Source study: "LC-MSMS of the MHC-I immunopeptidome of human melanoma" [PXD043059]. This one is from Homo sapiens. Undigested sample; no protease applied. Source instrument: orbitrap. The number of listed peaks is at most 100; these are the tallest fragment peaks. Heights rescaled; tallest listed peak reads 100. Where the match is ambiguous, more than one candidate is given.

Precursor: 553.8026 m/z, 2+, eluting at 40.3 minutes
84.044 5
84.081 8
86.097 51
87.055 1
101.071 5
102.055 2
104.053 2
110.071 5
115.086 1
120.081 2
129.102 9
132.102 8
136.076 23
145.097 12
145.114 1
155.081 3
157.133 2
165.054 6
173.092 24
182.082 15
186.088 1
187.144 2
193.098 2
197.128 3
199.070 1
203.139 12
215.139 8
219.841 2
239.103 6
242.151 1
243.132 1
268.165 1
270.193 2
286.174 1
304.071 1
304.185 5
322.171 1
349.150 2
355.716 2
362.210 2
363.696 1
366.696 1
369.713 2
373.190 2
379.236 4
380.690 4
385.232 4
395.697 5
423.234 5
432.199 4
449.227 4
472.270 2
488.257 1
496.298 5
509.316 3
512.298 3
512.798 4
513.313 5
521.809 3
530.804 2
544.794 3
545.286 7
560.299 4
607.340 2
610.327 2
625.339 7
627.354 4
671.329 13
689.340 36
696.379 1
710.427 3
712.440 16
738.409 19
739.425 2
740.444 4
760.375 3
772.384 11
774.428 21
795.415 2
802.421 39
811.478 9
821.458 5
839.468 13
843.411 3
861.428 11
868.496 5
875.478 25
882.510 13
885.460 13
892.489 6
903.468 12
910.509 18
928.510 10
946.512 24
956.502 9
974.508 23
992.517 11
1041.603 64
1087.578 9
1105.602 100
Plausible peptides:
#1 RLKDNLQGY (0.90)
Elemental formula: C48H79N15O15
Calculated monoisotopic mass: 1105.5880 Da
Precursor error: +2.4 ppm
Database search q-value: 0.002
Organism: Homo sapiens
Marked peaks: 84.044 = immonium Q-NH3, 84.081 = immonium K-NH3, 86.097 = immonium L/I, 87.055 = immonium N, 101.071 = immonium Q, 136.076 = immonium Y, 182.082 = y1, 239.103 = y2, 270.193 = b2, 349.150 = y3-H2O, 362.210 = b6-NH3++, 513.313 = b4, 544.794 = precursor-H2O++, 545.286 = precursor-NH3++, 610.327 = b5-NH3, 627.354 = b5, 740.444 = b6, 868.496 = b7